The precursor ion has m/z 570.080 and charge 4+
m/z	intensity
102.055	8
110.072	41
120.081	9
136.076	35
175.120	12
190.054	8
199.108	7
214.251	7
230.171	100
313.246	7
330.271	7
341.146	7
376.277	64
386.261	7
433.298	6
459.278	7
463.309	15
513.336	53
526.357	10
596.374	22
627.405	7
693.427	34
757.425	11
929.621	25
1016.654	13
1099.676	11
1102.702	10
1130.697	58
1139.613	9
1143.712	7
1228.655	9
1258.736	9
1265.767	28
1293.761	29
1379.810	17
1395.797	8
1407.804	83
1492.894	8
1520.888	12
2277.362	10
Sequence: [TMT6plex]-AASLK[TMT6plex]SNYNLPM[Oxidation]HK[TMT6plex] (99%)
Modifications: a TMT 6/10/11-plex tag on the N-terminus, a TMT 6/10/11-plex tag on K5, oxidation on M12 and a TMT 6/10/11-plex tag on K14 | Elemental formula: C93[13C]12H172N23[15N]3O27S | Theoretical neutral mass: 2276.2920 Da | Share of listed intensity explained: 78% | Organism: Homo sapiens
Labelled peaks: 376.277 -> y_1 | 513.336 -> y_2 | 757.425 -> y_4 | 459.278 -> b_3 | 929.621 -> b_5 | 1016.654 -> b_6 | 1130.697 -> b_7 | 1293.761 -> b_8 | 1407.804 -> b_9 | 1520.888 -> b_10 | 596.374 -> y_3-CH4SO | 693.427 -> y_4-CH4SO | 1102.702 -> a_7 | 1265.767 -> a_8 | 1379.810 -> a_9 | 1492.894 -> a_10 | 110.072 -> H immonium | 136.076 -> Y immonium | 230.171 -> cleaved tag

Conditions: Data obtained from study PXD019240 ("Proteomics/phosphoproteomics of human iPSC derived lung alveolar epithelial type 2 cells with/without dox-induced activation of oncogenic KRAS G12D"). Sampled organism(s): Homo sapiens. Human iPSC-derived alveolar epithelial type 2 cells (iAEC2s) engineered with a doxycycline-inducible oncogenic KRAS G12D cassette were used to model the earliest events of lung adenocarcinoma initiation. Dox-exposed and vehicle-exposed cells were compared by TMT-labelled deep proteomics and phosphoproteomics; all eight samples were pooled in one TMT set, so every run holds both conditions. Sample details: strain: iPSC line with NKX2-1 GFP and SFTPC tdTomato reporters; material: iPSC-derived alveolar epithelial type 2 cells; genotype: doxycycline-inducible KRAS G12D in AAVS1; extract: whole proteome; tmt mix: doxycycline vs vehicle. The proteins underwent trypsin digestion. Measured on Q Exactive HF-X. Multiply charged fragments may be listed at their singly charged m/z, since the data were charge-deconvoluted.